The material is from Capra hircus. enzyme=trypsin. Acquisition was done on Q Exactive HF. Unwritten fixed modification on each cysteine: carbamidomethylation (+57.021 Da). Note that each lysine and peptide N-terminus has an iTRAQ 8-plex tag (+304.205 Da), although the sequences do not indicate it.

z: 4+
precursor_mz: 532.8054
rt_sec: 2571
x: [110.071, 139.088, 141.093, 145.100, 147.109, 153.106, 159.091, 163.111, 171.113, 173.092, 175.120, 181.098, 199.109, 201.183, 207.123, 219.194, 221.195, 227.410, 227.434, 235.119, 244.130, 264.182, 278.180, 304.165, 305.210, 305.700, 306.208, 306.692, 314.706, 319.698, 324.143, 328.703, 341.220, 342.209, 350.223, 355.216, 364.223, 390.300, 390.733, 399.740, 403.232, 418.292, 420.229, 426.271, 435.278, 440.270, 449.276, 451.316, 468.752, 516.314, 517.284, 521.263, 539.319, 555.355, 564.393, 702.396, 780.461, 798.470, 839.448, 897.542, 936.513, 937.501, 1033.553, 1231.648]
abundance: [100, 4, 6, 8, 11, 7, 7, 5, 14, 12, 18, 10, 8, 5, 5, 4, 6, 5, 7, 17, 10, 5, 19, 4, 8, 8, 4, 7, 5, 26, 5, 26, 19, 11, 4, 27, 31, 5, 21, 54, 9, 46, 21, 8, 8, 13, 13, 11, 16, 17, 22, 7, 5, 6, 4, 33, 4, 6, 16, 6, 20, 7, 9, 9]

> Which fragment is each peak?
110.071 immonium H
399.740 b5²⁺
418.292 b1
702.396 y5
364.223 b4²⁺
355.216 b4-H2O²⁺
319.698 b3-H2O²⁺
328.703 b3²⁺
517.284 y8²⁺
390.733 b5-H2O²⁺
420.229 y6²⁺
936.513 y7
278.180 b2²⁺
175.120 y1
235.119 internal PH
516.314 y4
839.448 y6
468.752 y7²⁺
171.113 internal AV
440.270 b6-H2O²⁺
449.276 b6²⁺
173.092 internal TA
244.130 internal TAA
181.098 internal PT-H2O
1033.553 y8
403.232 y3
1231.648 y10
199.109 internal PT
305.210 cleaved tag
159.091 immonium W
897.542 b6
798.470 b5
555.355 b2
390.300 a1
539.319 b8-H2O²⁺
207.123 internal PH-CO
324.143 internal HW
780.461 b5-H2O
304.165 y2

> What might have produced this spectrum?
LHTAAVPTPPHWLVER (0.99)